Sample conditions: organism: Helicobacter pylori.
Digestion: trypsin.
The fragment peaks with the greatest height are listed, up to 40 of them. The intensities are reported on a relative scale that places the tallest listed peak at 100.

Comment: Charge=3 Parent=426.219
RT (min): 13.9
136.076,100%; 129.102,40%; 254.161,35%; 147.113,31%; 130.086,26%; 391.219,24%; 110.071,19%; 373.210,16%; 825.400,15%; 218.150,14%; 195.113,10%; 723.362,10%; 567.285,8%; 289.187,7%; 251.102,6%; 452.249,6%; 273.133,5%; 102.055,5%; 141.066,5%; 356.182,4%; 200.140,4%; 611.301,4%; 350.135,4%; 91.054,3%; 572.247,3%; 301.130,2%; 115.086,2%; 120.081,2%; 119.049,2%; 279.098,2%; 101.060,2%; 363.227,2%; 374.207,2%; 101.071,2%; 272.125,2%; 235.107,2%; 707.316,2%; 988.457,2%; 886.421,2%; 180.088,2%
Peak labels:
147.113	y1
218.150	y2
289.187	y3
452.249	y4
723.362	y7
886.421	y8
254.161	b2
391.219	b3
611.301	b5
825.400	b7
988.457	b8
129.102	y1-H2O
130.086	y1-NH3
200.140	y2-H2O
373.210	b3-H2O
363.227	a3
235.107	int(YA)
251.102	int(DY-CO)
272.125	int(GVD)
273.133	int(HY-CO)
279.098	int(DY)
301.130	int(HY)
350.135	int(DYA)
110.071	H immonium
136.076	Y immonium
Top candidate: RPHYGVDYAAK
P(correct): 99%
Other candidates: n/a
Intensity explained: 88%
Bond coverage: 8 of 10
Residues whose order the peaks leave open: R1-P2, V6-D7